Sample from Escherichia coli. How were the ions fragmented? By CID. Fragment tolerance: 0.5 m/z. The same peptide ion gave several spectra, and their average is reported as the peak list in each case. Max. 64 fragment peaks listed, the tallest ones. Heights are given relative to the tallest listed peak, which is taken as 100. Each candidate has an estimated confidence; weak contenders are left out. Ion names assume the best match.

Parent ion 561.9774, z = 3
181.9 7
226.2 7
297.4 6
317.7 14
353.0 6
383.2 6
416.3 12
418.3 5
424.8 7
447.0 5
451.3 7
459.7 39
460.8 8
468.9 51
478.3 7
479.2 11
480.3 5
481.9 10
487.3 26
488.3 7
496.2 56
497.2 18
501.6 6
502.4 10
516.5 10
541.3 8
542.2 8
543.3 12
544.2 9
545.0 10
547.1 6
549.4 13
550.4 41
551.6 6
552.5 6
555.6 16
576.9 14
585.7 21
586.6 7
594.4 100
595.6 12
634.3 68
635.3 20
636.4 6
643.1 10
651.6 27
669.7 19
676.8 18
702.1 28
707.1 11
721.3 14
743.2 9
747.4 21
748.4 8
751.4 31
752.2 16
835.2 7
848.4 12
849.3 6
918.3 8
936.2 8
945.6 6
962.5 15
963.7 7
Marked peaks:
y(3)	416.3
y(4)	487.3
y(5)	634.3
y(5)(2+)	317.7
y(6)	747.4
y(7)	848.4
y(7)(2+)	424.8
y(8)	962.5
y(8)(2+)	481.9
y(10)(2+)	594.4
y(11)(2+)	651.6
y(12)(2+)	702.1
y(13)(2+)	751.4
b(4)	383.2
b(5)-H2O	479.2
y(4)+i	488.3
y(5)+i	635.3
y(6)+i	748.4
y(7)+i	849.3
Proposed peptides:
- Q[Gln->pyro-Glu]AVTNPQNTLFAIKR (99%)
Chemical formula: C75H122N22O22
Theoretical neutral mass: 1682.9104 Da
Explained intensity: 42%
Protein match: Chaperone protein DnaK (dnaK, P0A6Y8)
Protein positions: 57-71
Order not shown by the fragments: Q1-A2, P6-Q7, I13-R15